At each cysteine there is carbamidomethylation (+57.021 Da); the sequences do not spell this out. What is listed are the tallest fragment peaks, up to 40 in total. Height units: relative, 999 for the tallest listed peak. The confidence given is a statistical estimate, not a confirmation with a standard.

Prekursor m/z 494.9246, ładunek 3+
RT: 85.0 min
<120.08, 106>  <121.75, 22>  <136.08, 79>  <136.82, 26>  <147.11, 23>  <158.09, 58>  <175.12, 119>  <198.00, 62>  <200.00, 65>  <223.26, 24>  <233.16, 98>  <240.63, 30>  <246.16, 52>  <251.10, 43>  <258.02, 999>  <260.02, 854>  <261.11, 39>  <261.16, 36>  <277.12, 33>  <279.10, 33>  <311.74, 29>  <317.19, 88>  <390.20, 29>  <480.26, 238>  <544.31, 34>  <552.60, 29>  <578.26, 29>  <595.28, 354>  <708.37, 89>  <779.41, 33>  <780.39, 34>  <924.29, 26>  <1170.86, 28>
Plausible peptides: {"LFESLNALDYAAR": "99%"}
Formula: C67H103N17O21
Mass error: +0.4 ppm
Share of listed intensity explained: 37%
Marked peaks:
175.12 → y1
246.16 → y2
317.19 → y3
480.26 → y4
240.63 → y4^2
595.28 → y5
708.37 → y6
779.41 → y7
261.16 → b2
390.20 → b3
158.09 → y1-NH3
578.26 → y5-NH3
233.16 → a2
120.08 → imm F
136.08 → imm Y

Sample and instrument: Organisms in this study: Physcomitrium patens and Arabidopsis thaliana. Protein digestion was performed with trypsin. Acquired on Q Exactive.